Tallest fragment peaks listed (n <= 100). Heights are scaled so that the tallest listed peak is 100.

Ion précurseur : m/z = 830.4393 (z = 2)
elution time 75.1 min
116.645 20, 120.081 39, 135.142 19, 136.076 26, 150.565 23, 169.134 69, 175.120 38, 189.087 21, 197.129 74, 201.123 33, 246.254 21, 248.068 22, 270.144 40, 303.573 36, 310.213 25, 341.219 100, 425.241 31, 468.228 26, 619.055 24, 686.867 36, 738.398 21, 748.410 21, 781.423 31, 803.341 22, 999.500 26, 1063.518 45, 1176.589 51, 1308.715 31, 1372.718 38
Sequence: TSVPVLDAELFM[+15.9949]PPK (good)
Modified residues: oxidation on M12; Theoretical neutral mass: 1658.8589 Da; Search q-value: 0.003; Protein match: Elongator complex protein 1 (ELP1, A0A3Q1M6R3); Protein positions: 1305-1319; Organism: Bos taurus; Measured neutral mass: 1658.864 Da; Order not fixed by the main ion series: T1-S2, P4-V5, D7-E9, L10-M12, P13-K15
Peak identities:
- imm(F), 120.081
- b2, 189.087
- b3-H2O, 270.144
- internal-PVL, 310.213
- y3, 341.219
- internal-PVLD, 425.241
- y12 2+, 686.867
- y6, 748.410
- y9, 1063.518
- y10, 1176.589
- y12-CH4SO, 1308.715
- y12, 1372.718

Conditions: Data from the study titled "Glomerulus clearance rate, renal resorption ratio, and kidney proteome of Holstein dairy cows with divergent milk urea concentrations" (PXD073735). organism=Bos taurus. Sample conditions: strain: German Holstein; material: kidney cortex and medulla; medium: total mixed ration, 15% crude protein. The proteins underwent trypsin digestion. For these measurements the instrument was Q Exactive HF.